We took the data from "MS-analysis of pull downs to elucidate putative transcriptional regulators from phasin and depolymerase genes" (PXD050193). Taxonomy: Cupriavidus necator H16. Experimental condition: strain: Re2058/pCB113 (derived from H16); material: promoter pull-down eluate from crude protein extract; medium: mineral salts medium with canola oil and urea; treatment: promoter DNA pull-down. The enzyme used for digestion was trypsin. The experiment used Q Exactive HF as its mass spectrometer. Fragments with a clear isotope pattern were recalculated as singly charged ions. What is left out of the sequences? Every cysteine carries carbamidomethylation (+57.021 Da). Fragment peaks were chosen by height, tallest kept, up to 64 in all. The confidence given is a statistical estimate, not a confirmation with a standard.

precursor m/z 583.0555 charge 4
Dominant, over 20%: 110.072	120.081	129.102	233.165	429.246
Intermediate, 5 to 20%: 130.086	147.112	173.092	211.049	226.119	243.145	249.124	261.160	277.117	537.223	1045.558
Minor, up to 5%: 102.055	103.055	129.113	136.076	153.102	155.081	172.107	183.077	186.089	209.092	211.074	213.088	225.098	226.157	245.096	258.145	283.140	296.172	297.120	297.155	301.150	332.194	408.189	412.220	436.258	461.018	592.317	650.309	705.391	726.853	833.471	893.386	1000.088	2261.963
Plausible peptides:
* IFEANKPM[Oxidation]LSHPDKIYPGQK (prob. 90%)
Mods: oxidation on M8 | Chemical formula: C106H165N27O30S | Share of listed intensity explained: 79% | Measured neutral mass: 2328.193 Da | Stretches of unproven order: I1-F2, E3-H11, P12-K14, G18-Q19
Labelled peaks: {"y1": 147.11, "y3": 332.19, "y4": 429.25, "y5": 592.32, "y6": 705.39, "y9": 1045.56, "b2": 261.16, "y1-H2O": 129.10, "y1-NH3": 130.09, "y2-NH3": 258.15, "y4-NH3": 412.22, "b2-H2O": 243.15, "a2": 233.17, "PG internal": 155.08, "AN internal": 186.09, "PD internal": 213.09, "SH internal": 225.10, "KP internal": 226.16, "PM[Oxidation] internal": 245.10, "FE-CO internal": 249.12, "FE internal": 277.12, "PGQ internal": 283.14, "imm(E)": 102.06, "imm(H)": 110.07, "imm(F)": 120.08, "imm(Y)": 136.08}